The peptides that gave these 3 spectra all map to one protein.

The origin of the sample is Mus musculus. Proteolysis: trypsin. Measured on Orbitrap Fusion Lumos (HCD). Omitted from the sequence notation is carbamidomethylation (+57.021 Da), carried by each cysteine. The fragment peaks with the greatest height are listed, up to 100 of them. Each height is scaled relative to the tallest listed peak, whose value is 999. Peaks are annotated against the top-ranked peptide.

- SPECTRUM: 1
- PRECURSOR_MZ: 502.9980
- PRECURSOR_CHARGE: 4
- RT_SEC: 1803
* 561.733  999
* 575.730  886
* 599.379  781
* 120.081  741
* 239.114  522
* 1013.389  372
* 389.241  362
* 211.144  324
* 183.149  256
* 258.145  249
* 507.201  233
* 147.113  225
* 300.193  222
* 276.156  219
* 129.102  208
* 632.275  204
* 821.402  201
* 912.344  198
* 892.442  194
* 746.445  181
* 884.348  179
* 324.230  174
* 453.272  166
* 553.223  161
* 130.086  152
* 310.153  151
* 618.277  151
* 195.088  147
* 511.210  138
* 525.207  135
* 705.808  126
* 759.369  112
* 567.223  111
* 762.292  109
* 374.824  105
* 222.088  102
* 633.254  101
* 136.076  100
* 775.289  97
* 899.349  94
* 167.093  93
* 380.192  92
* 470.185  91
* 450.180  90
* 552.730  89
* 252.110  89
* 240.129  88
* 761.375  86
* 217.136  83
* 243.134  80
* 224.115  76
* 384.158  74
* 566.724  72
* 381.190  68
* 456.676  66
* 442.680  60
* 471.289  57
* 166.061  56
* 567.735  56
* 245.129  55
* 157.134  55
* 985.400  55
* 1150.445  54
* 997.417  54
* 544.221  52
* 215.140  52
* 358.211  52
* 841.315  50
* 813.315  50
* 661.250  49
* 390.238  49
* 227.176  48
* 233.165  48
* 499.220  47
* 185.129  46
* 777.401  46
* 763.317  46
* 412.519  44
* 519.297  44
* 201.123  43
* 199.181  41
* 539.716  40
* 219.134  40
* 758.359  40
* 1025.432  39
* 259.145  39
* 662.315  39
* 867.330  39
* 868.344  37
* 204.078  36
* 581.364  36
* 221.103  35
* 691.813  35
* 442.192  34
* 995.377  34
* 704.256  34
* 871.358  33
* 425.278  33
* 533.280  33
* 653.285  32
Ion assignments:
  120.081 immonium F
  129.102 y1-H2O
  130.086 y1-NH3
  136.076 immonium Y
  147.113 y1
  183.149 internal PL-CO
  199.181 internal LL-CO
  211.144 internal PL
  215.140 internal LE-CO
  217.136 internal FP-CO
  221.103 b2-H2O
  224.115 internal HN-CO
  227.176 internal LL
  239.114 b2
  243.134 internal LE
  245.129 internal FP
  252.110 internal HN
  258.145 y2-H2O
  276.156 y2
  300.193 y5++
  310.153 b3
  324.230 internal PLL
  358.211 internal IFP
  384.158 b9+++
  389.241 y3
  442.192 a4
  450.180 b7++
  453.272 internal PLLE
  470.185 b4
  507.201 b8++
  544.221 internal YEHN
  566.724 b9-H2O++
  567.223 b9-NH3++
  575.730 b9++
  581.364 y5-H2O
  599.379 y5
  632.275 b10++
  633.254 b5
  705.808 b11++
  746.445 y6
  762.292 b6
  871.358 a7
  899.349 b7
  985.400 a8
  995.377 b8-H2O
  1013.389 b8
  1150.445 b9
Peptide call: THACYEHNHIFPLLEK - firm, 99%

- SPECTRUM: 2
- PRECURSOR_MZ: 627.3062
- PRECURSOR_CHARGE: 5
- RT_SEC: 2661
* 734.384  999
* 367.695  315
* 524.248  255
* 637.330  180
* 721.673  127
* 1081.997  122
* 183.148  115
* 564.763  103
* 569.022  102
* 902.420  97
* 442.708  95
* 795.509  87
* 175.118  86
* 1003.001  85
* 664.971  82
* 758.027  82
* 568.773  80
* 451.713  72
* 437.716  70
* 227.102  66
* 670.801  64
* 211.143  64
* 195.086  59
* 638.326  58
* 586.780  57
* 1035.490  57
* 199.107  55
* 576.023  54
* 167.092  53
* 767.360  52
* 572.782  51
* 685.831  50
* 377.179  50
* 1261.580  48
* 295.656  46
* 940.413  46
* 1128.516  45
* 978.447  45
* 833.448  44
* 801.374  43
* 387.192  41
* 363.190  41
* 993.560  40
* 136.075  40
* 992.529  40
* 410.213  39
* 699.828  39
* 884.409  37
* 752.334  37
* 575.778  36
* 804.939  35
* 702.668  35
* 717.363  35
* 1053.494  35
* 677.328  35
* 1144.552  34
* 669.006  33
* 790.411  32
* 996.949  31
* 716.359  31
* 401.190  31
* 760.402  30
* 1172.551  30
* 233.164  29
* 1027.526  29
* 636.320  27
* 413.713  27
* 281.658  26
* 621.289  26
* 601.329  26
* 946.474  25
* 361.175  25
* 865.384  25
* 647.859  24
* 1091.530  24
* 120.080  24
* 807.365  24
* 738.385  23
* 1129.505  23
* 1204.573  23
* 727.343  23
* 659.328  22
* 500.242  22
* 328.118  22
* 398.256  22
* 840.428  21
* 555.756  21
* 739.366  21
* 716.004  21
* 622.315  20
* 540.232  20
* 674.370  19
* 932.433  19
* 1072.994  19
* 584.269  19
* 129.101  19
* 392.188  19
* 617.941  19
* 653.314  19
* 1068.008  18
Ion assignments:
  120.080 immonium F
  136.075 immonium Y
  167.092 a2
  175.118 y1
  183.148 internal PL-CO
  195.086 b2
  199.107 internal TP
  211.143 internal PL
  227.102 internal PE
  367.695 y6++
  377.179 y3
  392.188 b7-H2O++
  401.190 b7++
  410.213 b4
  442.708 b8-H2O++
  451.713 b8++
  500.242 b9++
  524.248 y4
  555.756 b10-H2O++
  564.763 b10++
  584.269 b15+++
  621.289 b6-NH3
  637.330 y5
  664.971 b17+++
  669.006 y17+++
  670.801 b12++
  702.668 b18+++
  717.363 y6-NH3
  721.673 b19+++
  727.343 b13++
  734.384 y6
  760.402 y13++
  767.360 b20+++
  801.374 b7
  807.365 b14++
  833.448 y7
  840.428 y14++
  884.409 b8-H2O
  902.420 b8
  940.413 b16++
  996.949 b17++
  1003.001 y17++
  1027.526 y9
  1053.494 b18++
  1072.994 b19-H2O++
  1081.997 b19++
  1128.516 b10
Peptide call: HGSKPMYTPEPDICHELLGHVPLFSDR - firm, 99%

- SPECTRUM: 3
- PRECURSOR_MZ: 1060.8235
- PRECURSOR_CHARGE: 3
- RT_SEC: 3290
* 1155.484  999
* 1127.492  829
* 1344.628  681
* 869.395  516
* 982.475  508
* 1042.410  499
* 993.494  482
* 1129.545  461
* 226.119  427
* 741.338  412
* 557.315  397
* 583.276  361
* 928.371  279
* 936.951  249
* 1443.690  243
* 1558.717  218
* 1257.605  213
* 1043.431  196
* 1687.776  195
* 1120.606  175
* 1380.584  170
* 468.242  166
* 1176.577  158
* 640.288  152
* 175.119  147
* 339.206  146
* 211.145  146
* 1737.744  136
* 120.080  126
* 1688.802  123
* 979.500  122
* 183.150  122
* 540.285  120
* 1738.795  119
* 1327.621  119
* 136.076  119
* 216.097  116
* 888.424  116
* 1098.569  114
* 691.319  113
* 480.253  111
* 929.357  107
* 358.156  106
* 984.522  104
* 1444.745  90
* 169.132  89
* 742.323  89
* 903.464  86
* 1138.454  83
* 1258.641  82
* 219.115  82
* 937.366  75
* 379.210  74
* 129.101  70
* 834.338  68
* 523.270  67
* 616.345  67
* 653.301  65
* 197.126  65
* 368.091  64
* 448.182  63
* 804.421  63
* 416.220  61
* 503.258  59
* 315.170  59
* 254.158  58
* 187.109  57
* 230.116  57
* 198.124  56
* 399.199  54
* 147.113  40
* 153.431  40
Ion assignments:
  120.080 immonium F
  136.076 immonium Y
  175.119 y1
  183.150 internal IP-CO
  187.109 internal VS
  198.124 internal PQ-CO
  211.145 internal IP
  216.097 internal SQ
  226.119 internal PQ
  339.206 internal IPQ
  379.210 y3
  468.242 internal PQLE
  480.253 y4
  583.276 internal PQLED
  640.288 y5
  741.338 y6
  869.395 y7
  928.371 b7
  982.475 y8
  1042.410 b8
  1127.492 a9
  1129.545 y9
  1138.454 b9-NH3
  1155.484 b9
  1257.605 y10
  1327.621 y11-NH3
  1344.628 y11
  1380.584 b11
  1443.690 y12
  1558.717 y13
  1687.776 y14
  1737.744 b14
Peptide call: YCGFREDNIPQLEDVSQFLQTCTGFR - firm, 99%

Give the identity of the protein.
Phenylalanine-4-hydroxylase (Pah, P16331).

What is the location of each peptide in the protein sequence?
THACYEHNHIFPLLEK (200-215), YCGFREDNIPQLEDVSQFLQTCTGFR (216-241), HGSKPMYTPEPDICHELLGHVPLFSDR (271-297).

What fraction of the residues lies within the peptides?
The sequence coverage is 69 of 453 residues, equal to 15%.